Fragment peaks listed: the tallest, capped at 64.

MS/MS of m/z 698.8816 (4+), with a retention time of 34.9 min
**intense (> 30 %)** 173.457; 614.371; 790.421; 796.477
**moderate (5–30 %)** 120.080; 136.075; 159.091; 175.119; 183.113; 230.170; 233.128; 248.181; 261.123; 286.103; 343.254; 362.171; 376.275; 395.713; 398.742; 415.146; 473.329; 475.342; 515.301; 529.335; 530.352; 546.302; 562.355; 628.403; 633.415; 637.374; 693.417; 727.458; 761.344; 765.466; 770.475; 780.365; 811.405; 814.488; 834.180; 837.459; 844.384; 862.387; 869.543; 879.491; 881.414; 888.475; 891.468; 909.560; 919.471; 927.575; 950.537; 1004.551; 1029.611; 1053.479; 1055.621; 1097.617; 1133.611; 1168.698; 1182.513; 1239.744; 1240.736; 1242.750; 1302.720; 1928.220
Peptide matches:
1) (+229.16)-DIGVISLPYTSN(+0.98)GLQITPFGQSVR - medium
Measured neutral mass: 2791.497 Da
Fragment ions: 120.08 [immonium F], 136.08 [immonium Y], 175.12 [y1], 230.17 [intact tag], 362.17 [internal PYT], 395.71 [y7(2+)], 515.30 [b3], 546.30 [y5], 614.37 [b4], 727.46 [b5], 790.42 [y7], 796.48 [b6-H2O], 814.49 [b6], 891.47 [y8], 909.56 [b7-H2O], 927.58 [b7], 1004.55 [y9], 1302.72 [y12]

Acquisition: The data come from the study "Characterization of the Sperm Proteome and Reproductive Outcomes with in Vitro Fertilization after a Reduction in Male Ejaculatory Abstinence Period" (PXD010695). This one is from Homo sapiens. Digestion enzyme: trypsin. MS/MS on Orbitrap Fusion, fragmentation by HCD.